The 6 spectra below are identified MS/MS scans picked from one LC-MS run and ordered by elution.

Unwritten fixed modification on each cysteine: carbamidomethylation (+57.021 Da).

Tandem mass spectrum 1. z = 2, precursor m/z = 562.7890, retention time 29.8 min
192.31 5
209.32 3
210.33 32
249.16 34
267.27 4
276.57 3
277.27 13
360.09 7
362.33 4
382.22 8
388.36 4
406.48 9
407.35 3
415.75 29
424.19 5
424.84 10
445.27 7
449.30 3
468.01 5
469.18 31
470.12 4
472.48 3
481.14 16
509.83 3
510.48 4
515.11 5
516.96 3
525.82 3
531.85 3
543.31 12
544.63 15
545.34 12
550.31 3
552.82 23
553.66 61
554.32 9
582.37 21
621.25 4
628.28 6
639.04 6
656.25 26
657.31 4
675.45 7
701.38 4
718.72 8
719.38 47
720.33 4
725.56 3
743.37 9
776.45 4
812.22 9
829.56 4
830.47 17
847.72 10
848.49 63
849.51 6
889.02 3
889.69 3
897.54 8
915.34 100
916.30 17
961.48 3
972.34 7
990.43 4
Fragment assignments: y2 at 210.33, y4 at 382.22, y5 at 469.18, y6 at 582.37, y7 at 719.38, y8 at 848.49, y8^2+ at 424.84, y9 at 961.48, b2 at 277.27, b3 at 406.48, b4 at 543.31, b5 at 656.25, b6 at 743.37, b8 at 915.34, b9 at 972.34, y7-18 at 701.38, y8-18 at 830.47, y8-18^2+ at 415.75, b3-18 at 388.36, b6-18 at 725.56, b8-18 at 897.54, a2 at 249.16, p-18^2+ at 553.66, b3 isotope at 407.35, y5 isotope at 470.12, b5 isotope at 657.31, y7 isotope at 720.33, y8 isotope at 849.51, b8 isotope at 916.30
Match: YLEHLSGDGK[Label:13C(6)] 0.99

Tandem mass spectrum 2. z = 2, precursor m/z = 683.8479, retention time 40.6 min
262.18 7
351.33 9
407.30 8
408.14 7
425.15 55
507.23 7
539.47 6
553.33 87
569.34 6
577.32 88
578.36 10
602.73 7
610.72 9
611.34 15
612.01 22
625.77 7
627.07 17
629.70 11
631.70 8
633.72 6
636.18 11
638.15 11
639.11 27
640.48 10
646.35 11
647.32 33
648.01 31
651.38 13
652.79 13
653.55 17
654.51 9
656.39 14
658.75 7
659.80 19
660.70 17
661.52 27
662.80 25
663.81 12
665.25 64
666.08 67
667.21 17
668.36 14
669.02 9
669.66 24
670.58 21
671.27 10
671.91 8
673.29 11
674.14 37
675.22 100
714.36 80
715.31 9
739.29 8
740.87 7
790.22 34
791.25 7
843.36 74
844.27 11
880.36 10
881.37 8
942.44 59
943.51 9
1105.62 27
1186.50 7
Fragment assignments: y3 at 351.33, y5 at 577.32, y6 at 714.36, y7 at 843.36, y8 at 942.44, y9 at 1105.62, y9^2+ at 553.33, y10^2+ at 627.07, b2 at 262.18, b3 at 425.15, b6 at 790.22, b10 at 1186.50, b4-17 at 507.23, b5-17 at 636.18, p-18^2+ at 675.22, y5 isotope at 578.36, y6 isotope at 715.31, b6 isotope at 791.25, y7 isotope at 844.27, y8 isotope at 943.51
Match: NFYVEHPEVAR[Label:13C(6)] 0.99

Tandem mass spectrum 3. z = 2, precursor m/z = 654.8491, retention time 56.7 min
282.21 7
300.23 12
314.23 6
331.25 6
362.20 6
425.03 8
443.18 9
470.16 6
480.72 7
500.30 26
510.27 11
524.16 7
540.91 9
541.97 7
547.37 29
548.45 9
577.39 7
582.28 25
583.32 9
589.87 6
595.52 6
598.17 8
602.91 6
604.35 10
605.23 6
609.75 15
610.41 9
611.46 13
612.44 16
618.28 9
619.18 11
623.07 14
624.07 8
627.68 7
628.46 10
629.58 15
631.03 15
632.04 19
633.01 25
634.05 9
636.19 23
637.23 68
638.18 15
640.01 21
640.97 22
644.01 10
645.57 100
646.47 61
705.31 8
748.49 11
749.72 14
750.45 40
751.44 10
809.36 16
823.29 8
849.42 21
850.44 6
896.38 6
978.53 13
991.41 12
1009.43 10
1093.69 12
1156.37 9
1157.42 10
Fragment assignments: y2 at 300.23, y4 at 500.30, y5 at 637.23, y6 at 750.45, y7 at 849.42, y8 at 978.53, y9 at 1093.69, y9^2+ at 547.37, y10^2+ at 604.35, b3 at 331.25, b7 at 809.36, b8 at 896.38, b9 at 1009.43, y2-18 at 282.21, y8-18^2+ at 480.72, b3-17 at 314.23, b4-17 at 443.18, b9-18 at 991.41, p-18^2+ at 645.57, y5 isotope at 638.18, y6 isotope at 751.44, y7 isotope at 850.44
Match: TNDEVIHSIFK[Label:13C(6)] 0.99

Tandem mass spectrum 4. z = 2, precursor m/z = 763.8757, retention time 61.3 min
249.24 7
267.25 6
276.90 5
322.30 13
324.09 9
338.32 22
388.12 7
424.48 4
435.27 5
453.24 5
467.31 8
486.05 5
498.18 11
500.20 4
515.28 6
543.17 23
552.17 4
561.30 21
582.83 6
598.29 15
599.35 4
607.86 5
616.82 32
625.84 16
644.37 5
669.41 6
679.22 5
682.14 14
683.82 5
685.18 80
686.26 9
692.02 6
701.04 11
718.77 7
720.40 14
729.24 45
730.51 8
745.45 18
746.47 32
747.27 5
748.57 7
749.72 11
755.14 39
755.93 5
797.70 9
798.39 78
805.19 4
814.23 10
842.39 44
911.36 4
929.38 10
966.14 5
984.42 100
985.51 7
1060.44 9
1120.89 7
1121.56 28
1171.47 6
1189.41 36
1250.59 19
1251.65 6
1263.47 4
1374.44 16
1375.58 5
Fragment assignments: y3 at 338.32, y4 at 467.31, y5 at 598.29, y6 at 685.18, y7 at 798.39, y8 at 984.42, y9 at 1121.56, y9^2+ at 561.30, y10 at 1250.59, y10^2+ at 625.84, b4 at 543.17, b5 at 729.24, b6 at 842.39, b7 at 929.38, b8 at 1060.44, b9 at 1189.41, b11 at 1374.44, y10-18^2+ at 616.82, b3-18 at 388.12, b7-18 at 911.36, b9-18 at 1171.47, a2 at 249.24, a4 at 515.28, p-18^2+ at 755.14, y5 isotope at 599.35, y6 isotope at 686.26, y8 isotope at 985.51, y10 isotope at 1251.65, b11 isotope at 1375.58
Match: YLEHWLSMEGQK[Label:13C(6)] 0.99

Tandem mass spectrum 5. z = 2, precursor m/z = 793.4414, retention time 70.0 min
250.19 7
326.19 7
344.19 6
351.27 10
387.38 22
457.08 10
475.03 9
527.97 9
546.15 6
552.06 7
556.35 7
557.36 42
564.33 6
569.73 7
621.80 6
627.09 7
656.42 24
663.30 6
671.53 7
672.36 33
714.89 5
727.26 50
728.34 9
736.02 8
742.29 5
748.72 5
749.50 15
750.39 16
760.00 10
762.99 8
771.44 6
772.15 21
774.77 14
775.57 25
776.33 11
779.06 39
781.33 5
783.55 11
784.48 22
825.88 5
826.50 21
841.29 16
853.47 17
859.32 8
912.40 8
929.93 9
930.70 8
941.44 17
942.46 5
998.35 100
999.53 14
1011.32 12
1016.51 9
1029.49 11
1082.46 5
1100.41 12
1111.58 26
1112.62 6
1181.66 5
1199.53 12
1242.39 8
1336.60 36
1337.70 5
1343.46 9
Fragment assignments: y2 at 250.19, y3 at 387.38, y5 at 557.36, y6 at 656.42, y7 at 727.26, y8 at 826.50, y9 at 941.44, y10 at 998.35, y11 at 1111.58, y11^2+ at 556.35, y12^2+ at 621.80, y13 at 1343.46, y13^2+ at 672.36, b3 at 344.19, b4 at 475.03, b8 at 859.32, b10 at 1029.49, b11 at 1100.41, b12 at 1199.53, b13 at 1336.60, y13-18^2+ at 663.30, b3-18 at 326.19, b4-18 at 457.08, b6-18 at 627.09, b7-18 at 742.29, b8-18 at 841.29, b9-18 at 912.40, b10-18 at 1011.32, b11-18 at 1082.46, b12-18 at 1181.66, p-18^2+ at 784.48, y7 isotope at 728.34, y9 isotope at 942.46, y10 isotope at 999.53, y11 isotope at 1112.62, b13 isotope at 1337.70
Match: IETMLGDVAVAVHPK[Label:13C(6)] 0.99

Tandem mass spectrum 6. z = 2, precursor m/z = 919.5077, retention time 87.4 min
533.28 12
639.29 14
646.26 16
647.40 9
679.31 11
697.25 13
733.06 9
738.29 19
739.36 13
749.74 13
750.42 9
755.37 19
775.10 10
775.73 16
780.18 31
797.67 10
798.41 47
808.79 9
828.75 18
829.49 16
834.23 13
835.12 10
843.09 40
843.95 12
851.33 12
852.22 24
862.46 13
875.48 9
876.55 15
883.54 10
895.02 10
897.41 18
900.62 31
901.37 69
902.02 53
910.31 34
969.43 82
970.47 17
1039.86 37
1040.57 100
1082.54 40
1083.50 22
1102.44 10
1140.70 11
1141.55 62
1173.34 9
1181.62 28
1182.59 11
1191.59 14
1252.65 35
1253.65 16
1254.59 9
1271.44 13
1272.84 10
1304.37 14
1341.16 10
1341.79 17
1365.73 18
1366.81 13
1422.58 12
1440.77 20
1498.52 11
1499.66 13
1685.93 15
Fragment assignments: y6 at 755.37, y9 at 1040.57, y10 at 1141.55, y12 at 1341.79, y13 at 1440.77, y16^2+ at 862.46, b7 at 697.25, b8 at 798.41, b16 at 1685.93, b7-18 at 679.31, p-18^2+ at 910.31
Match: NPSVVSLTPSTFNELVK[Label:13C(6)] 0.99

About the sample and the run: This one is from Mus musculus. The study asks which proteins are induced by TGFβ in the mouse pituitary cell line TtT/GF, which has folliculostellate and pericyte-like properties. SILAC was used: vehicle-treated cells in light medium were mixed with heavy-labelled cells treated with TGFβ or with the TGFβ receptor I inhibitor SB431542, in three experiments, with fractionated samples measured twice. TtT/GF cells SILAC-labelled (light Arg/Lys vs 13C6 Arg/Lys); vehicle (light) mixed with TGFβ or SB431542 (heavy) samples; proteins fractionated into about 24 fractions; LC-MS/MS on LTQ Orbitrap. Conditions of this sample: strain: TtT/GF; material: cultured cells; silac mix: vehicle (light) and TGFβ (heavy); fraction: fraction 8. Proteolysis: trypsin. Spectra were acquired on LTQ Orbitrap. The fragment scans are low resolution (about ±0.5 m/z).